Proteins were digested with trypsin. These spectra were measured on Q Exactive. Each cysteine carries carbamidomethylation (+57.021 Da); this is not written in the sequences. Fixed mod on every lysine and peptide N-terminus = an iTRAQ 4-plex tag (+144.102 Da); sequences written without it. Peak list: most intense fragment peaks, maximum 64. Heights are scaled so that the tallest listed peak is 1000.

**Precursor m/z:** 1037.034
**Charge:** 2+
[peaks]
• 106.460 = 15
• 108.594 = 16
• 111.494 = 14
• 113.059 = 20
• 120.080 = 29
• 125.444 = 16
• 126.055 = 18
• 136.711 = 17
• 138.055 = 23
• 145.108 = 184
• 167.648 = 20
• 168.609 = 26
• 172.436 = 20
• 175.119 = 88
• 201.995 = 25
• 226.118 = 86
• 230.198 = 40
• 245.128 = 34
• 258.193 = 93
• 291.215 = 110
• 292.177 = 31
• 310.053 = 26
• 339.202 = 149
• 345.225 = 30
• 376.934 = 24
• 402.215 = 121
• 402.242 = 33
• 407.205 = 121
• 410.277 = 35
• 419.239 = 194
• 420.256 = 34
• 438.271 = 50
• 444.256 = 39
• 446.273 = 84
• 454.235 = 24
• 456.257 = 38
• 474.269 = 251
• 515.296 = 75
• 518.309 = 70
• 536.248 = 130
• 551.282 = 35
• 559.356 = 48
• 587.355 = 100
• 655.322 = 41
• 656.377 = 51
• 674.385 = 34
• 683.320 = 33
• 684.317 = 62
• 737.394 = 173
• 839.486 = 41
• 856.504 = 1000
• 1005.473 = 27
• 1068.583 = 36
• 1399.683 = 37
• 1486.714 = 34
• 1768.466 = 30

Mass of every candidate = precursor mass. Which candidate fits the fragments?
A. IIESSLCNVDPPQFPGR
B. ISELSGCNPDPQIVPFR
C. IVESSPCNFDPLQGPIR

It is B, ISELSGCNPDPQIVPFR. Matching b and y ions: 6 for A, 13 for B and 2 for C.

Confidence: secure
Interpreted peaks:
ion	m/z
y7+	856.504
b3+	474.269
y3+	419.239
whole tag	145.108
internal PQI	339.202
y3-NH3+	402.215
b4+	587.355
b1+	258.193
y1+	175.119
internal PQ	226.118
a3+	446.273
y4+	518.309
b5-H2O+	656.377
internal PQIV	438.271
a4+	559.356
y7-NH3+	839.486
a1+	230.198
b3-H2O+	456.257
y12+	1399.683
y9+	1068.583
internal PDPQI	551.282
y13+	1486.714
internal PF	245.128
b5+	674.385
b2+	345.225
F immonium	120.080
b8+	1005.473